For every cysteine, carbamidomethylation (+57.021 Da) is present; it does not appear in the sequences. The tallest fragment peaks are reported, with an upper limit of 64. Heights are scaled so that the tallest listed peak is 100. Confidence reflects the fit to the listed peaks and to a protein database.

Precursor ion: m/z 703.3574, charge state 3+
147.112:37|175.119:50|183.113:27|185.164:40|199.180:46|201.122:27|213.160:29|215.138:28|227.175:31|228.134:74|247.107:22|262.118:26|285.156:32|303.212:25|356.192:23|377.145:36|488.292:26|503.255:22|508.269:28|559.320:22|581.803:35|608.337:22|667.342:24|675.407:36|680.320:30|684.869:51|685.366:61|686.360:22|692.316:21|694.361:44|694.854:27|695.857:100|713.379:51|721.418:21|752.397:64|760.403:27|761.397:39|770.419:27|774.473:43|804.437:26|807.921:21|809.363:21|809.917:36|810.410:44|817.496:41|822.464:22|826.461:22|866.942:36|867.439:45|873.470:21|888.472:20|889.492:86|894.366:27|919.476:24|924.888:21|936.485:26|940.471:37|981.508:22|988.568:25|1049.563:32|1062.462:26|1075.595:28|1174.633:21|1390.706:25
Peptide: AGVFNDLGSGNSVDVCVIRK selected as M+1
Confidence in the match: 90%
Modified residues: only the fixed ones; Molecular formula: C89H147N27O30S; Cleavages seen: 13 of 19; Precursor neutral mass: 2107.050 Da (M+1 peak); Order not fixed by the main ion series: A1-V3, S9-N11, C16-I18
What each peak is:
147.112:37 "y1"|175.119:50 "?"|183.113:27 "?"|185.164:40 "?"|199.180:46 "?"|201.122:27 "?"|213.160:29 "?"|215.138:28 "?"|227.175:31 "?"|228.134:74 "b3"|247.107:22 "?"|262.118:26 "?"|285.156:32 "?"|303.212:25 "y2"|356.192:23 "?"|377.145:36 "int. FND"|488.292:26 "?"|503.255:22 "?"|508.269:28 "?"|559.320:22 "?"|581.803:35 "?"|608.337:22 "?"|667.342:24 "y12²⁺"|675.407:36 "y5"|680.320:30 "?"|684.869:51 "?"|685.366:61 "?"|686.360:22 "?"|692.316:21 "?"|694.361:44 "?"|694.854:27 "?"|695.857:100 "y13²⁺"|713.379:51 "?"|721.418:21 "?"|752.397:64 "y14²⁺"|760.403:27 "?"|761.397:39 "?"|770.419:27 "?"|774.473:43 "y6"|804.437:26 "?"|807.921:21 "?"|809.363:21 "?"|809.917:36 "y15²⁺"|810.410:44 "?"|817.496:41 "?"|822.464:22 "?"|826.461:22 "?"|866.942:36 "y16²⁺"|867.439:45 "y16²⁺ iso1"|873.470:21 "?"|888.472:20 "?"|889.492:86 "y7"|894.366:27 "?"|919.476:24 "?"|924.888:21 "?"|936.485:26 "?"|940.471:37 "y17²⁺"|981.508:22 "y18-NH3²⁺"|988.568:25 "y8"|1049.563:32 "?"|1062.462:26 "?"|1075.595:28 "y9"|1174.633:21 "?"|1390.706:25 "y13"

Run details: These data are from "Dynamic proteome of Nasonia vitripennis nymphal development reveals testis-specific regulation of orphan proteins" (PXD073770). The material is from Nasonia vitripennis. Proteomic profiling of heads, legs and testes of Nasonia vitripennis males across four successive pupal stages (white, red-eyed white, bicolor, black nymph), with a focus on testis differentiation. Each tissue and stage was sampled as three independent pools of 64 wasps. enzyme=trypsin. The instrument used was Q Exactive HF.